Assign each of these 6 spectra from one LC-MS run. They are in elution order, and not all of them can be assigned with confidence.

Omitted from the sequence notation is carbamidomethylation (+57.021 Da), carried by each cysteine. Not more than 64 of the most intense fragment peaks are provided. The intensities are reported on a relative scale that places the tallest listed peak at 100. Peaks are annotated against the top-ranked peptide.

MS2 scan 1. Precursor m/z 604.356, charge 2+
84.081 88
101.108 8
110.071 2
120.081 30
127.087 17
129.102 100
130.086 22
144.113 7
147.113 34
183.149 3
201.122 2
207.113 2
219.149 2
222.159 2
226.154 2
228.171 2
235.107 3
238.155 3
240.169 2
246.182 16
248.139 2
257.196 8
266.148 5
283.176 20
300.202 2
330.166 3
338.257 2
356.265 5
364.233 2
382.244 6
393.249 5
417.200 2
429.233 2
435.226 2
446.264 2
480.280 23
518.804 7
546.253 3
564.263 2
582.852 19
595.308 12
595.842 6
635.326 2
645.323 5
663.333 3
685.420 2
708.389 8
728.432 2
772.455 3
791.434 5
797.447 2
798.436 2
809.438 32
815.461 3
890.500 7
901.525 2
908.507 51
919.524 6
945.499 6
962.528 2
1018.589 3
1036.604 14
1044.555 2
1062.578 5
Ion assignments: none made
Possible peptides: no confident match

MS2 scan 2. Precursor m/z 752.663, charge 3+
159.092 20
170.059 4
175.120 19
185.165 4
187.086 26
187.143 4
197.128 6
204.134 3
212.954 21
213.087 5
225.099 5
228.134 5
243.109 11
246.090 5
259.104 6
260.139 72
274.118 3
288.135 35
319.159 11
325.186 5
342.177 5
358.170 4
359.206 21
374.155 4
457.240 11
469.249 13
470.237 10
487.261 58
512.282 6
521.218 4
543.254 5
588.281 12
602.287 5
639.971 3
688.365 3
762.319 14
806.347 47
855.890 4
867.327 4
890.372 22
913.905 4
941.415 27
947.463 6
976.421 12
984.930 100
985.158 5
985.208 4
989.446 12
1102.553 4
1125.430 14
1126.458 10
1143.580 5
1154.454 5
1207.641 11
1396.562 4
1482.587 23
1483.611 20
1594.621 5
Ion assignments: 175.120 (y1 +R) | 359.206 (y3 +PS) | 487.261 (y4 +Q) | 602.287 (y5 +D) | 762.319 (y6 +C) | 890.372 (y7 +Q) | 989.446 (y8 +V) | 806.347 (y13++) | 855.890 (y14++ +V) | 941.415 (y16++ +GN) | 984.930 (y17++ +S) | 288.135 (b2 +TW) | 1154.454 (b10) | 342.177 (y3-NH3) | 469.249 (y4-H2O) | 470.237 (y4-NH3) | 543.254 (y9-NH3++) | 1396.562 (y11-NH3) | 976.421 (y17-NH3++) | 260.139 (a2) | 1126.458 (a10) | 197.128 (int. VP) | 228.134 (int. VQ) | 259.104 (int. SGN) | 274.118 (int. WS) | 358.170 (int. SGNV) | 159.092 (immonium W)
Possible peptides:
1. TWSGNVPTCELVQCDQPSR + a sodium ion in place of a proton (+21.982 Da) (site open) | highly likely, 90%
Source protein: Sushi, von Willebrand factor type A, EGF and pentraxin domain-containing protein 1 (DPMN_082738, A0A9D3Y9T2)

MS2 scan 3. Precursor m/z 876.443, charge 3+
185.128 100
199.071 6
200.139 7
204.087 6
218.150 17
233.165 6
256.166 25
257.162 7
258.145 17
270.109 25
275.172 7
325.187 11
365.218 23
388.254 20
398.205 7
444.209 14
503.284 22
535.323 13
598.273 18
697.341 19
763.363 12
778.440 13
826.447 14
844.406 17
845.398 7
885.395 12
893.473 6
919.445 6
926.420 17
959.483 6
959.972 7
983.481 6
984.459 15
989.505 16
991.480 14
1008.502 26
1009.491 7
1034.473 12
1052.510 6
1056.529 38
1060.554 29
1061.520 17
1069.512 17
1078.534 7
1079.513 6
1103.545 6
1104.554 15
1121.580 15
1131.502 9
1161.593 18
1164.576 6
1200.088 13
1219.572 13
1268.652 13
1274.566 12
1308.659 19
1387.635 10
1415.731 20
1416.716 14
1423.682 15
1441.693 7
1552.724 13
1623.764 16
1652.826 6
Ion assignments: 275.172 (y2 +QK) | 388.254 (y3 +L) | 503.284 (y4 +D) | 778.440 (y6 +FK) | 893.473 (y7 +D) | 1008.502 (y8 +D) | 1121.580 (y9 +I) | 1268.652 (y10 +F) | 1415.731 (y11 +F) | 959.483 (y15++) | 1056.529 (y17++ +PP) | 1164.576 (y19++ +SE) | 1200.088 (y20++ +A) | 257.162 (y2-H2O) | 258.145 (y2-NH3) | 991.480 (y8-NH3) | 1104.554 (y9-NH3) | 598.273 (int. PPHEH) | 697.341 (int. PPHEHV)
Possible peptides:
1. IIASEPPHEHVFFIDDFKDLQK at M+2 | highly likely, 90%
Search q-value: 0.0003
Source protein: C3/C5 convertase (DPMN_149684, A0A9D4J5J2)
Order taken from the database: S4-E5, H8-V11, F17-K18, Q21-K22

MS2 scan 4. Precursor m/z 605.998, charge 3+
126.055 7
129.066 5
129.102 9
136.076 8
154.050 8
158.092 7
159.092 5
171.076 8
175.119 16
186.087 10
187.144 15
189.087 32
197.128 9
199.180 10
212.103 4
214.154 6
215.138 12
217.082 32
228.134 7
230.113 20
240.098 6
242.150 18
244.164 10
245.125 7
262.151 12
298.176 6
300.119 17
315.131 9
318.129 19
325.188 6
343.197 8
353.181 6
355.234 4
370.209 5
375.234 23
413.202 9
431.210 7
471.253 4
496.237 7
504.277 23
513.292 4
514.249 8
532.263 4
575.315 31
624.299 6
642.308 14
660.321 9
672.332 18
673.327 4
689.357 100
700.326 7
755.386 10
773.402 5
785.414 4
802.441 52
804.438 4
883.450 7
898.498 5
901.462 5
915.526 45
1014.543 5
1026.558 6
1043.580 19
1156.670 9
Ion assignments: 689.357 (y6) | 802.441 (y7 +I) | 915.526 (y8 +L) | 1043.580 (y9 +Q) | 1156.670 (y10 +L) | 217.082 (b2 +SE) | 318.129 (b3 +T) | 431.210 (b4 +L) | 532.263 (b5 +T) | 660.321 (b6 +Q) | 773.402 (b7 +L) | 901.462 (b8 +Q) | 1014.543 (b9 +L) | 129.102 (y1-H2O) | 672.332 (y6-NH3) | 785.414 (y7-NH3) | 898.498 (y8-NH3) | 1026.558 (y9-NH3) | 513.292 (y9-H2O++) | 300.119 (b3-H2O) | 413.202 (b4-H2O) | 514.249 (b5-H2O) | 642.308 (b6-H2O) | 755.386 (b7-H2O) | 883.450 (b8-H2O) | 189.087 (a2) | 158.092 (int. NA-CO) | 186.087 (int. NA) | 187.144 (int. TL-CO) | 197.128 (int. TL-H2O) | 212.103 (int. TQ-H2O) | 214.154 (int. QL-CO) | 215.138 (int. TL) | 228.134 (int. IN) | 230.113 (int. TQ) | 242.150 (int. QL) | 315.131 (int. NAE) | 325.188 (int. LTQ-H2O) | 343.197 (int. LTQ) | 355.234 (int. LQL) | 370.209 (int. QLQ)
Possible peptides:
1. SETLTQLQLINAEIN[Deamidated]K | highly likely, 95%
Source protein: C-type lectin domain-containing protein (DPMN_100949, A0A9D4LK64)
Order taken from the database: S1-E2, N11-K16

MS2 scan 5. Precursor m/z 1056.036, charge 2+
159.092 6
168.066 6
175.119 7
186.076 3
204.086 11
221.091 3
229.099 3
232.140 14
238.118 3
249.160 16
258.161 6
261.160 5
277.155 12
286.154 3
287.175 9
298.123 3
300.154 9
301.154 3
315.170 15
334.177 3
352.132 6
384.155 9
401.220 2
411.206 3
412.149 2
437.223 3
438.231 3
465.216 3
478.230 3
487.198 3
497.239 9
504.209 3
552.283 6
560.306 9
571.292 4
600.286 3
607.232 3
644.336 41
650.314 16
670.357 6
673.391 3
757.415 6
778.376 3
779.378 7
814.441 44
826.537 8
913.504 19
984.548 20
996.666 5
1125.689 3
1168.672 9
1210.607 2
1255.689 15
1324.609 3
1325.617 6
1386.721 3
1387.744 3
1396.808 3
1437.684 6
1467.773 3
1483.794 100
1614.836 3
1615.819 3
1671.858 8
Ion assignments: 175.119 (y1 +R) | 232.140 (y2 +G) | 644.336 (y6) | 757.415 (y7 +L) | 814.441 (y8 +G) | 913.504 (y9 +V) | 984.548 (y10 +A) | 1168.672 (y12 +LA) | 1255.689 (y13 +S) | 1483.794 (y15 +PM) | 1614.836 (y16 +M) | 1671.858 (y17 +G) | 277.155 (b2 +LY) | 497.239 (b4 +YG) | 249.160 (a2) | 221.091 (int. YG) | 229.099 (int. MP) | 300.154 (int. GLE) | 352.132 (int. YGM) | 384.155 (int. YYG) | 571.292 (int. PMSLAA)
Possible peptides:
1. LYYGMPMSLAAVGLP[Oxidation]GLEGR | more likely than not, 70%
2. anything else | less likely, 30%

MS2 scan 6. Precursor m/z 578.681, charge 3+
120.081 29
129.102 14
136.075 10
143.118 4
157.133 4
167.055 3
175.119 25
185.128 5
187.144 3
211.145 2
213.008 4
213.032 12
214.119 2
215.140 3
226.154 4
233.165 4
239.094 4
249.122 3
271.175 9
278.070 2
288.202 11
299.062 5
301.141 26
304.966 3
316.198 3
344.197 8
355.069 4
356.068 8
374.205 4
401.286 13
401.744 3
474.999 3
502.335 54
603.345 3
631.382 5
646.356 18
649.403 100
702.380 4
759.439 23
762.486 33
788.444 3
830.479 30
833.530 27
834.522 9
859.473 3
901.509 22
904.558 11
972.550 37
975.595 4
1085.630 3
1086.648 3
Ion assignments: 187.144 (y3++ +ILK) | 649.403 (y5 +FT[Formyl]) | 762.486 (y6 +L) | 833.530 (y7 +A) | 904.558 (y8 +A) | 975.595 (y9 +A) | 226.154 (b2 +KP) | 646.356 (b6) | 759.439 (b7 +I) | 830.479 (b8 +A) | 901.509 (b9 +A) | 972.550 (b10 +A) | 1085.630 (b11 +L) | 129.102 (y1-H2O) | 631.382 (y5-H2O) | 316.198 (y5-H2O++) | 157.133 (int. IA-CO) | 185.128 (int. IA) | 211.145 (int. PL) | 214.119 (int. AAA) | 374.205 (int. PLY) | 120.081 (immonium F) | 136.075 (immonium Y)
Possible peptides:
1. KPLYSGIAAALFT[Formyl]ILK | highly likely, 85%
2. anything else | less likely, 15%
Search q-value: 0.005
Source protein: Uncharacterized protein (DPMN_163179, A0A9D4ERL0)
Order taken from the database: K1-P2, L3-G6, F12-T13, I14-K16

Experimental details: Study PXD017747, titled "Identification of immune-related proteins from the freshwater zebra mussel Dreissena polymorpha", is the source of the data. Taxonomy: Dreissena polymorpha. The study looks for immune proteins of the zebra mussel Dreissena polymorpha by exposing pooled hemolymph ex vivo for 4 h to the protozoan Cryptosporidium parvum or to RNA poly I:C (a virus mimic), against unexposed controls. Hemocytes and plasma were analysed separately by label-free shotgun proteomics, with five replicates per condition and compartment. Digestion: trypsin. The instrument used was Q Exactive HF.